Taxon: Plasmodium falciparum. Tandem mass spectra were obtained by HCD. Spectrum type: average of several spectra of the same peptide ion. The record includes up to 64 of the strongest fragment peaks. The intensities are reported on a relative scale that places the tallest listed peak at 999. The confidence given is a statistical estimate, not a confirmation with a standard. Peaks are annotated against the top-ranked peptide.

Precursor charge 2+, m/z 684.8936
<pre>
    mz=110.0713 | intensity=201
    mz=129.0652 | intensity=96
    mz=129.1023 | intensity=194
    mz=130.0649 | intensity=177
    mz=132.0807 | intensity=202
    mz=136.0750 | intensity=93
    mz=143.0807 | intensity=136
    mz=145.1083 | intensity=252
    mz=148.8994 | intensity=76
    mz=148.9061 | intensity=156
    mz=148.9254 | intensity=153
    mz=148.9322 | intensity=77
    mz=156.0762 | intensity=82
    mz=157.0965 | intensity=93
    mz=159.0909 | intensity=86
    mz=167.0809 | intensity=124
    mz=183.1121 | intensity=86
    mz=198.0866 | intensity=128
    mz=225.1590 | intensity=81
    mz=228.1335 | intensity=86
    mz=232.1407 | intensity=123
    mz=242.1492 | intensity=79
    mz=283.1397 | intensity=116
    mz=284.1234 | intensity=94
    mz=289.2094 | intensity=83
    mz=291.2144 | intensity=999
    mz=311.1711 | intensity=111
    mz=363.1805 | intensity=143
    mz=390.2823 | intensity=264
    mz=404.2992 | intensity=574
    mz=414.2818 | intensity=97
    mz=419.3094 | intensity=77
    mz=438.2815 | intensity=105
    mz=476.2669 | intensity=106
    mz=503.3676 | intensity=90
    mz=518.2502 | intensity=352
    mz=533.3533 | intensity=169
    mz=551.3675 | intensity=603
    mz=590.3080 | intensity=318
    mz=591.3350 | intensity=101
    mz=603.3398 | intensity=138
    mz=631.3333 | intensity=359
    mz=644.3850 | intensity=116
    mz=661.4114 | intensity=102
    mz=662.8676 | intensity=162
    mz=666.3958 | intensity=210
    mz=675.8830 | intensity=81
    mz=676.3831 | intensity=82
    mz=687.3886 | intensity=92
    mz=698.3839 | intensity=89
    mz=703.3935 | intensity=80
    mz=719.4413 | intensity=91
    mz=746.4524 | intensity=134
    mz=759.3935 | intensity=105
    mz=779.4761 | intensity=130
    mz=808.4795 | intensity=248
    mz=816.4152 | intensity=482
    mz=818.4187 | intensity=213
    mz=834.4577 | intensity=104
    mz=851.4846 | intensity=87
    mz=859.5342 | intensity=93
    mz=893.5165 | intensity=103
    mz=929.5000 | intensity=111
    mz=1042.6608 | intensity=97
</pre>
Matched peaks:
- 291.21: y1
- 551.37: y3
- 404.30: y2
- 590.31: b4
- 145.11: whole tag
- 818.42: b6
- 666.40: y4
- 533.35: y3-H2O
- 363.18: b2
- 779.48: y5
- 232.14: b1
- 476.27: b3
- 893.52: y6
- 676.38: precursor-NH3²⁺
- 675.88: precursor-H2O²⁺
- 703.39: b5
Assignment: (itraq4)-SMLNLDFLK(itraq4) (very strong, 99%)
Modifications: an iTRAQ 4-plex tag on the N-terminus and an iTRAQ 4-plex tag on K9; Formula: C57[13C]6H105N13[15N]2O16S; Order taken from the database: none